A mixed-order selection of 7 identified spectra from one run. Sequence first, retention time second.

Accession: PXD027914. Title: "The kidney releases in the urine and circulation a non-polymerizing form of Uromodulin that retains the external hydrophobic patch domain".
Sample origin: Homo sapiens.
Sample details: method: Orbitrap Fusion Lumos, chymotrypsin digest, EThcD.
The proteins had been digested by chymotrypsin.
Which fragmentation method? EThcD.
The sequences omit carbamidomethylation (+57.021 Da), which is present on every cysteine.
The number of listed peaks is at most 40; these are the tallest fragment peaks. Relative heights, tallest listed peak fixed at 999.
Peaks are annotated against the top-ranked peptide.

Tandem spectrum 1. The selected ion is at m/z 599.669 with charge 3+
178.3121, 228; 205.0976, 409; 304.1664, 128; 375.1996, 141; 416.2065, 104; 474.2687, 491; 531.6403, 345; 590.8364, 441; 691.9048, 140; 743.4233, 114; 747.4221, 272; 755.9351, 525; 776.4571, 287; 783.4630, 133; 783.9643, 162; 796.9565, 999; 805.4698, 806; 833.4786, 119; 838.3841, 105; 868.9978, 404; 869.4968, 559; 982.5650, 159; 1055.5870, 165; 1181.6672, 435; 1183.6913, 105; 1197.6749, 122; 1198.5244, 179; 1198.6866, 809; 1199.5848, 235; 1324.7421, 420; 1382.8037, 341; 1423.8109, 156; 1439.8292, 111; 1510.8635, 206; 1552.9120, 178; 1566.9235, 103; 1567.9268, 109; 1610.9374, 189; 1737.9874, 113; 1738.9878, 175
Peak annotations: 205.0976 y1 | 304.1664 y2 | 1439.8292 y12 | 1567.9268 y13 | 416.2065 z3 | 743.4233 z6 | 1324.7421 z11 | 1423.8109 z12 | 776.4571 z13^2 | 833.4786 z14^2 | 747.4221 b13^2 | 796.9565 b14^2 | 375.1996 c3 | 474.2687 c4 | 1055.5870 c9 | 1382.8037 c12 | 691.9048 c12^2 | 1510.8635 c13 | 755.9351 c13^2 | 805.4698 c14^2 | 1552.9120 z13+H
Peptide call: DNKVKIQPDTIIQVW
ID confidence: 0.99
Next best: none in contention
RT (min): 110.2

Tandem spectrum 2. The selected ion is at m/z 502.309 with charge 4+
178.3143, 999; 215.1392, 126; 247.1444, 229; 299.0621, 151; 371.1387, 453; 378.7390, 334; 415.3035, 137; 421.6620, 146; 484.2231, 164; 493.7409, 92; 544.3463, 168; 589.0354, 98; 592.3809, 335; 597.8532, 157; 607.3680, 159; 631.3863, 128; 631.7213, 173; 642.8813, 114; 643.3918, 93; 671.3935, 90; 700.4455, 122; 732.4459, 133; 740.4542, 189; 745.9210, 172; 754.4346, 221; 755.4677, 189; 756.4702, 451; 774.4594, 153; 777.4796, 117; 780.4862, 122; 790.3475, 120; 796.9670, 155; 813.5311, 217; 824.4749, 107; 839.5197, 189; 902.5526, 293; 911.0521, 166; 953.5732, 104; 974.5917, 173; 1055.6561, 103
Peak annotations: 740.4542 y13^2 | 824.4749 z8 | 597.8532 z11^2 | 732.4459 z13^2 | 796.9670 z14^2 | 607.3680 z16^3 | 415.3035 c4 | 544.3463 c5 | 700.4455 c6 | 813.5311 c7 | 1055.6561 c9 | 592.3809 c10^2 | 777.4796 c13^2 | 631.3863 c17^3 | 953.5732 z9+H | 631.7213 c17^3 isotope
Peptide call: GIKVERIEIKDVRLPAGL
ID confidence: 0.99
Next best: none in contention
RT (min): 89.0

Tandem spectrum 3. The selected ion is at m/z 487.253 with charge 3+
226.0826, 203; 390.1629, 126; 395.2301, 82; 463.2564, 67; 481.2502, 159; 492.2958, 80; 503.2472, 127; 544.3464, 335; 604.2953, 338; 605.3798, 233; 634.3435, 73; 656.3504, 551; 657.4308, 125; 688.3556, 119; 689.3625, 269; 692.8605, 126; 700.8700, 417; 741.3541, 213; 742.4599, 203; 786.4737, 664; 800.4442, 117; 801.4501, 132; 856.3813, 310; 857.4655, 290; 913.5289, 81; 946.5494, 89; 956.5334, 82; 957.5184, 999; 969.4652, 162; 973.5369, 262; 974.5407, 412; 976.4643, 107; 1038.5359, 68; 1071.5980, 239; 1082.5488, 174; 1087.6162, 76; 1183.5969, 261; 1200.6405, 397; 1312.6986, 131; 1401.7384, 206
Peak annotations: 395.2301 y3 | 974.5407 y8 | 1087.6162 y9 | 492.2958 z4 | 605.3798 z5 | 857.4655 z7 | 1071.5980 z9 | 1200.6405 z10 | 390.1629 c3 | 503.2472 c4 | 604.2953 c5 | 741.3541 c6 | 856.3813 c7 | 969.4652 c8 | 1082.5488 c9 | 1183.5969 c10 | 656.3504 c11^2 | 1312.6986 y11-H2O | 226.0826 b2-H2O | 481.2502 parent-H2O^3
Peptide call: ENELTHDIITKF
ID confidence: 0.99
Next best: none in contention
RT (min): 78.4

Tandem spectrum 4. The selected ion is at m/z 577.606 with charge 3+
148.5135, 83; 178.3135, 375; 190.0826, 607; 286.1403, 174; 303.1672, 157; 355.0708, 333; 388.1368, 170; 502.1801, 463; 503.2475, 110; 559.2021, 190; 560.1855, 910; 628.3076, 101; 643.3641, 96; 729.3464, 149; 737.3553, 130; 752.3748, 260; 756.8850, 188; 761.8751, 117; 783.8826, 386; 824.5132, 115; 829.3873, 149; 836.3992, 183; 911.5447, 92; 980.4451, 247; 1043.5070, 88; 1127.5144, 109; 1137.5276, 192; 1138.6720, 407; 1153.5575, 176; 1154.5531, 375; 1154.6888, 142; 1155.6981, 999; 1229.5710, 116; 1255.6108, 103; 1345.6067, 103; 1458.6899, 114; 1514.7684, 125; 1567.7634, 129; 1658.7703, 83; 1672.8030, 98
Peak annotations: 737.3553 y13^2 | 752.3748 z6 | 1043.5070 z9 | 1229.5710 z11 | 729.3464 z13^2 | 829.3873 z15^2 | 503.2475 c5 | 980.4451 c10 | 1127.5144 c11 | 1255.6108 c12 | 628.3076 c12^2 | 783.8826 c15^2 | 1345.6067 z12+H | 1458.6899 z13+H | 1658.7703 z15+H
Peptide call: GAELDADHPGFKDPVY
ID confidence: 0.99
Next best: none in contention
RT (min): 61.1

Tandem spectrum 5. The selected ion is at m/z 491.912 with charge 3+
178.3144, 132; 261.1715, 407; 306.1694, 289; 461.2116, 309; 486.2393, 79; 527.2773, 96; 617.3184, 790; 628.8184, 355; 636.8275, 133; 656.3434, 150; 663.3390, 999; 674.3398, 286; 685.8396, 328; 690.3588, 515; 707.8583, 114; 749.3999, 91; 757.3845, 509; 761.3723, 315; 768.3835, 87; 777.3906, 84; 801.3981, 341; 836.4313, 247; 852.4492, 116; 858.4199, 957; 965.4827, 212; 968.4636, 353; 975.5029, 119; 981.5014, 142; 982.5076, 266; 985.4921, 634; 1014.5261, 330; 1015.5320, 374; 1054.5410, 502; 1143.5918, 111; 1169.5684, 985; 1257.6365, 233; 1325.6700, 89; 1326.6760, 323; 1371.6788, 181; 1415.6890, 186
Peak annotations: 690.3588 y6 | 777.3906 y7 | 636.8275 y11^2 | 306.1694 z2 | 674.3398 z6 | 761.3723 z7 | 1014.5261 z9 | 628.8184 z11^2 | 685.8396 z12^2 | 461.2116 c4 | 617.3184 c5 | 801.3981 c7 | 858.4199 c8 | 1054.5410 c10 | 1169.5684 c11 | 1325.6700 c12 | 663.3390 c12^2 | 1015.5320 z9+H | 1143.5918 z10+H | 1257.6365 z11+H | 1371.6788 z12+H | 486.2393 parent-NH3^3
Peptide call: SNNQRPSGVPDRF
ID confidence: 0.99
Next best: none in contention
RT (min): 19.5

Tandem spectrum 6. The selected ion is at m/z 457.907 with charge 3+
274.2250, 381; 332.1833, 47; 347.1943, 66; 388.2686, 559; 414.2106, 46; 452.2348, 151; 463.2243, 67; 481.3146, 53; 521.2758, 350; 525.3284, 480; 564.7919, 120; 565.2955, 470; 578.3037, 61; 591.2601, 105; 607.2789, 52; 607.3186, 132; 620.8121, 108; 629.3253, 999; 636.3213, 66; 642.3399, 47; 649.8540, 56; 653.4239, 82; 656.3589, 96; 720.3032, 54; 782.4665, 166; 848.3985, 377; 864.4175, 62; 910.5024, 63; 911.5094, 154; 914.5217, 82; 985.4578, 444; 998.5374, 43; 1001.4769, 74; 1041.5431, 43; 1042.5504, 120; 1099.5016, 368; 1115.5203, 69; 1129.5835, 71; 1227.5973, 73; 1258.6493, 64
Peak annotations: 347.1943 y3 | 607.2789 y5 | 864.4175 y7 | 1001.4769 y8 | 1115.5203 y9 | 591.2601 z5 | 720.3032 z6 | 848.3985 z7 | 985.4578 z8 | 1099.5016 z9 | 1227.5973 z10 | 620.8121 b10^2 | 274.2250 c2 | 388.2686 c3 | 525.3284 c4 | 653.4239 c5 | 782.4665 c6 | 911.5094 c7 | 1042.5504 c8 | 1129.5835 c9 | 565.2955 c9^2 | 629.3253 c10^2 | 332.1833 z3+H | 463.2243 z4+H | 910.5024 c7-H | 1041.5431 c8-H | 452.2348 parent-NH3^3
Peptide call: KKNHKEEMSQL
ID confidence: 0.99
Next best: none in contention
RT (min): 4.5

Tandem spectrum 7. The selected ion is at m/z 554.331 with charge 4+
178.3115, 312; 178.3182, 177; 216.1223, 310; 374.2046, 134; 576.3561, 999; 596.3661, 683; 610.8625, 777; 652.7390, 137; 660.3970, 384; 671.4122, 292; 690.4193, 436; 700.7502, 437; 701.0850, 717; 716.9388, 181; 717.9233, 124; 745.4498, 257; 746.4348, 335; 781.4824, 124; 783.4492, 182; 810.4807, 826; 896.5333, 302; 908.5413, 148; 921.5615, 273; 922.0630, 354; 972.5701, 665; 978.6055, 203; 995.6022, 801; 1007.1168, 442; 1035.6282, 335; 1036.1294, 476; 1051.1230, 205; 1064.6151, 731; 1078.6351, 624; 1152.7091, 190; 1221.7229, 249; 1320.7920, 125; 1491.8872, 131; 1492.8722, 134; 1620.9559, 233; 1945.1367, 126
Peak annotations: 596.3661 z6 | 781.4824 z8 | 1064.6151 z10 | 610.8625 z11^2 | 660.3970 z12^2 | 716.9388 z13^2 | 745.4498 z14^2 | 921.5615 z17^2 | 671.4122 z19^3 | 690.4193 z20^3 | 374.2046 c4 | 783.4492 c8 | 896.5333 c9 | 995.6022 c10 | 576.3561 c11^2 | 717.9233 c13^2 | 746.4348 c14^2 | 810.4807 c15^2 | 908.5413 c17^2 | 972.5701 c19^2 | 700.7502 c20^3 | 1221.7229 z11+H | 1320.7920 z12+H | 701.0850 c20^3 isotope | 922.0630 z17^2 isotope
Peptide call: EGGIRVPGIVRWPGKVPAGRL
ID confidence: 0.99
Next best: none in contention
RT (min): 82.8